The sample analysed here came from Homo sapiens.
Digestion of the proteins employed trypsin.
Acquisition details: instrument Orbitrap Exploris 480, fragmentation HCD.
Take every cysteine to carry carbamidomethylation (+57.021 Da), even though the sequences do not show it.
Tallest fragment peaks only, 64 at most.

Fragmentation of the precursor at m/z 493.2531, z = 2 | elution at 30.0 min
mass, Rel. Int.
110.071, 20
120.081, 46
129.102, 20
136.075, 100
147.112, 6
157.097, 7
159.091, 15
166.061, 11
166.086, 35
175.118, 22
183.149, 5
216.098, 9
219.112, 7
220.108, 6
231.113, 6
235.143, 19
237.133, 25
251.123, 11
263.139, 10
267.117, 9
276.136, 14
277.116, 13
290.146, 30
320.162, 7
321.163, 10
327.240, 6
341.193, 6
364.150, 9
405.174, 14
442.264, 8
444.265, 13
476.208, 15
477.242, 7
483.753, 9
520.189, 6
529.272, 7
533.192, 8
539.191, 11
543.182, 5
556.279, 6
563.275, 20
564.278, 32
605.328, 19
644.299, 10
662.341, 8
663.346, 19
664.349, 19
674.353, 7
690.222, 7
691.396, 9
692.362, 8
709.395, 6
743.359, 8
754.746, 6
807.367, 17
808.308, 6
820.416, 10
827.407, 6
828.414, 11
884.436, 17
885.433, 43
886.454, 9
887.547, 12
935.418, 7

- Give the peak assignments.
  166.09 → y1
327.24 → b3
442.26 → b4
605.33 → b5
692.36 → b6
820.42 → b7
276.14 → y2-H2O
277.12 → y2-NH3
364.15 → y3-NH3
674.35 → b6-H2O
120.08 → Imm-F
136.08 → Imm-Y

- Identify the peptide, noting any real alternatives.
  1. KVVDYSQF: secure

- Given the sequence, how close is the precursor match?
  0.0 ppm, based on a calculated m/z of 493.2531.

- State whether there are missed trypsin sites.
  Yes; the enzyme missed 1, after K1.

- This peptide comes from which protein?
  Nuclear ubiquitous casein and cyclin-dependent kinase substrate 1 (NUCKS1, Q9H1E3), residues 9 to 16.